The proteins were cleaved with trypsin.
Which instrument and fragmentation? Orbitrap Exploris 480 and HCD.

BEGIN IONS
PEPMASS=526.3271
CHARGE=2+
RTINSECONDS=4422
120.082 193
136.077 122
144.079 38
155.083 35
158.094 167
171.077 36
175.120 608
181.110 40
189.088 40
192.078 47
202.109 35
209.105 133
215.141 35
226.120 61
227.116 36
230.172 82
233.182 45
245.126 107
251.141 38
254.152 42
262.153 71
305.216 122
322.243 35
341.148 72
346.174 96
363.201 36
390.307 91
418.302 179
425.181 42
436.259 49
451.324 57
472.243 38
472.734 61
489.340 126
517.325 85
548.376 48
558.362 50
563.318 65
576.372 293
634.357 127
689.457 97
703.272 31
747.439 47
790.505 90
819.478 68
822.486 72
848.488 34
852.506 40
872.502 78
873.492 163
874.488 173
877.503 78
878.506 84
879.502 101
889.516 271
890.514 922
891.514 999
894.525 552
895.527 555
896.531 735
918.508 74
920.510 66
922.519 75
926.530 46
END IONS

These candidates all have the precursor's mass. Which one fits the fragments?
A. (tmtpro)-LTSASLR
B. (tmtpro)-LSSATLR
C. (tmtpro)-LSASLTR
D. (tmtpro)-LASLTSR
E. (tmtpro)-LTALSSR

(tmtpro)-LASLTSR, candidate D. b and y ions with a match: 3 for A, 3 for B, 4 for C, 10 for D and 5 for E.

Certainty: 0.99
Peak identities:
175.120 → y1
576.372 → b3
418.302 → b1
158.094 → y1-NH3
634.357 → y6
489.340 → b2
305.216 → tag ion
245.126 → y2-NH3
689.457 → b4
346.174 → y3-NH3
390.307 → a1
790.505 → b5
517.325 → prec-H2O^2+
262.153 → y2
563.318 → y5
558.362 → b3-H2O
548.376 → a3
363.201 → y3